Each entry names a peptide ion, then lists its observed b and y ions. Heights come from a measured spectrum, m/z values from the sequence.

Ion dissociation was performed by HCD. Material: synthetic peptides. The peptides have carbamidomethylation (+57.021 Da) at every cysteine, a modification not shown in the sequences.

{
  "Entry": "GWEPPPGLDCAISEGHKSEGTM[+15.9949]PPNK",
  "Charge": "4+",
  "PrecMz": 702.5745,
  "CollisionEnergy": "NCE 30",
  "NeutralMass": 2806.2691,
  "peaks": [[147.113,4,"y1"],[244.108,100,"b2"],[358.208,4,"y3"],[373.151,12,"b3"],[455.261,25,"y4"],[505.568,5,"y14+++"],[543.263,4,"y15+++"],[552.771,3,"y10++"],[602.297,3,"y5"],[621.301,4,"y11++"],[649.812,11,"y12++"],[703.344,82,"y6"],[714.333,5,"y13++"],[715.330,4,"y20+++"],[721.330,2,"b7"],[747.681,30,"y21+++"],[757.849,35,"y14++"],[760.366,10,"y7"],[780.032,83,"y22+++"],[812.383,99,"y23+++"],[814.391,12,"y15++"],[849.714,4,"b24+++"],[849.909,5,"y16++"],[917.423,1,"y25+++"],[929.925,9,"y17++"],[976.440,14,"y9"],[987.438,9,"y18++"],[1072.491,4,"y20++"],[1104.535,4,"y10"],[1121.017,19,"y21++"],[1169.544,10,"y22++"]]
}

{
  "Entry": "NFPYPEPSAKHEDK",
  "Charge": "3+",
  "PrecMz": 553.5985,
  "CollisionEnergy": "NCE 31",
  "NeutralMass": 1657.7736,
  "peaks": [[147.113,8,"y1"],[262.119,18,"b2"],[262.140,4,"y2"],[359.171,3,"b3"],[391.182,3,"y3"],[456.233,35,"y8++"],[520.754,3,"y9++"],[528.241,9,"y4"],[569.280,100,"y10++"],[650.812,24,"y11++"],[656.336,2,"y5"],[699.328,30,"b12++"],[727.373,1,"y6"],[814.405,2,"y7"],[911.458,40,"y8"],[1040.501,3,"y9"],[1137.553,33,"y10"]]
}

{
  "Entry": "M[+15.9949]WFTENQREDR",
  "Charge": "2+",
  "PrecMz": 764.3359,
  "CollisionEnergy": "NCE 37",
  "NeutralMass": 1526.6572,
  "peaks": [[175.119,100,"y1"],[290.146,49,"y2"],[334.122,13,"b2"],[409.199,23,"y6++"],[419.188,10,"y3"],[473.720,19,"y7++"],[481.190,7,"b3"],[524.244,7,"y8++"],[597.779,17,"y9++"],[690.818,23,"y10++"]]
}

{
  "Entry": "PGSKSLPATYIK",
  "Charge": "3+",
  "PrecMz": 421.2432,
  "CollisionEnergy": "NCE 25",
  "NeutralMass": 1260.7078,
  "peaks": [[147.113,11,"y1"],[155.081,3,"b2"],[229.124,2,"b5++"],[242.114,4,"b3"],[260.197,5,"y2"],[285.666,23,"b6++"],[334.192,4,"b7++"],[346.703,100,"y6++"],[369.711,3,"b8++"],[370.208,15,"b4"],[403.245,2,"y7++"],[420.235,4,"b9++"],[423.260,5,"y3"],[457.241,7,"b5"],[501.766,4,"b10++"],[510.808,2,"y9++"],[524.308,18,"y4"],[554.324,3,"y10++"],[570.325,17,"b6"],[582.835,22,"y11++"],[595.345,24,"y5"],[692.398,68,"y6"],[805.482,2,"y7"],[839.462,3,"b9"],[892.514,4,"y8"],[1002.525,4,"b10"]]
}

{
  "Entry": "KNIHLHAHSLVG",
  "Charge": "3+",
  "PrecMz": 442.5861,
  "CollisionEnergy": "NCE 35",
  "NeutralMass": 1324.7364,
  "peaks": [[175.108,47,"y2"],[243.145,4,"b2"],[247.148,2,"b4++"],[356.229,5,"b3"],[372.219,2,"b6++"],[375.224,30,"y4"],[407.738,4,"b7++"],[476.267,65,"b8++"],[493.288,12,"b4"],[512.283,6,"y5"],[519.783,100,"b9++"],[576.325,22,"b10++"],[583.320,1,"y6"],[606.372,6,"b5"],[743.431,7,"b6"],[814.468,12,"b7"],[951.527,1,"b8"]]
}

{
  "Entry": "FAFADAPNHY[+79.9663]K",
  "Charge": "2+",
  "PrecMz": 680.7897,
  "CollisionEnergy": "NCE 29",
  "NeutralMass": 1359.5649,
  "peaks": [[147.113,14,"y1"],[219.113,57,"b2"],[366.181,32,"b3"],[390.142,28,"y2"],[405.171,20,"y6++"],[437.218,7,"b4"],[462.684,7,"y7++"],[498.203,20,"y8++"],[527.201,11,"y3"],[552.245,11,"b5"],[571.737,100,"y9++"],[607.255,35,"y10++"],[623.282,2,"b6"],[641.244,7,"y4"],[738.297,66,"y5"],[809.334,51,"y6"],[924.361,53,"y7"],[995.398,53,"y8"],[1142.467,38,"y9"],[1213.504,3,"y10"],[1214.467,3,"b10"]]
}

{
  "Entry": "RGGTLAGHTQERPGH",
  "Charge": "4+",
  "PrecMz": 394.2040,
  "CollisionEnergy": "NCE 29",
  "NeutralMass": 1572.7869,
  "peaks": [[156.077,40,"y1"],[186.603,2,"b4++"],[213.098,9,"y2"],[233.630,2,"y4++"],[278.664,2,"b6++"],[298.151,3,"y5++"],[310.151,23,"y3"],[321.158,53,"y8+++"],[340.165,29,"y9+++"],[362.180,8,"y6++"],[363.844,19,"y10+++"],[372.199,95,"b4"],[375.704,4,"b8++"],[412.704,44,"y7++"],[422.222,6,"b12+++"],[466.252,16,"y4"],[473.236,13,"y14+++"],[473.580,30,"b14+++"],[481.234,36,"y8++"],[485.283,100,"b5"],[509.744,27,"y9++"],[545.263,19,"y10++"],[554.778,2,"b11++"],[556.320,20,"b6"],[595.295,33,"y5"],[613.342,59,"b7"],[723.353,35,"y6"],[824.401,53,"y7"]]
}

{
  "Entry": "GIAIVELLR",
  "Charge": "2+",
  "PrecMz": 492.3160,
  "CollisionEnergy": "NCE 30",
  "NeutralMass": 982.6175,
  "peaks": [[171.113,45,"b2"],[175.119,8,"y1"],[242.150,65,"b3"],[288.203,5,"y2"],[315.203,5,"y5++"],[355.234,8,"b4"],[371.745,2,"y6++"],[401.287,12,"y3"],[454.302,1,"b5"],[530.330,36,"y4"],[629.398,100,"y5"],[742.482,33,"y6"],[813.519,65,"y7"]]
}